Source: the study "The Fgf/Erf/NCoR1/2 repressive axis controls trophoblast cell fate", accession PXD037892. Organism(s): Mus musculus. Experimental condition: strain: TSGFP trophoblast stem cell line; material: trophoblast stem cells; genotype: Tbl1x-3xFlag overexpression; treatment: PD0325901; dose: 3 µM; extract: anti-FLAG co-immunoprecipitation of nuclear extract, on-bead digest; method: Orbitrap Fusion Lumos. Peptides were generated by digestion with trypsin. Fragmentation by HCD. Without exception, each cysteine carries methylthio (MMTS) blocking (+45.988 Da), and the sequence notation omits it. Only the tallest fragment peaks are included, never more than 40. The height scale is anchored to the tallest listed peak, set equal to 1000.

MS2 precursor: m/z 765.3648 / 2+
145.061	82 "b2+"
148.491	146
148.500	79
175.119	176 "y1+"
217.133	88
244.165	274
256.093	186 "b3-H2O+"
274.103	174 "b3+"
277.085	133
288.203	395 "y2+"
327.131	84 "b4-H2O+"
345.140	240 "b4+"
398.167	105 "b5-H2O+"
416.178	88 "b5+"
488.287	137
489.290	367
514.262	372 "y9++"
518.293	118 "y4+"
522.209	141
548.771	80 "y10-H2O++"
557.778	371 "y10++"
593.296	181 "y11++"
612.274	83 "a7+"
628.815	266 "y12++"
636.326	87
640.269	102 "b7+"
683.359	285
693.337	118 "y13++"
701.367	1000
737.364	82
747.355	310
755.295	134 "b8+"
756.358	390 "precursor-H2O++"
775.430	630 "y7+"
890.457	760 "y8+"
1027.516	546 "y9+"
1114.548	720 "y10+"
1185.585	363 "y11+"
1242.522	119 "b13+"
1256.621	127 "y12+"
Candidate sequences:
1. GSEAASHDGTVTELR (near certain, 99%)
PTMs: none
Formula: C61H100N20O26
Precursor error: +2.1 ppm
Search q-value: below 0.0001
Source protein: Protein ELYS (Ahctf1, Q8CJF7)
Protein positions: 1879-1893
Protein's organism: Mus musculus
Measured neutral mass: 1528.715 Da
Stretches of unproven order: G1-S2, G9-V11, T12-E13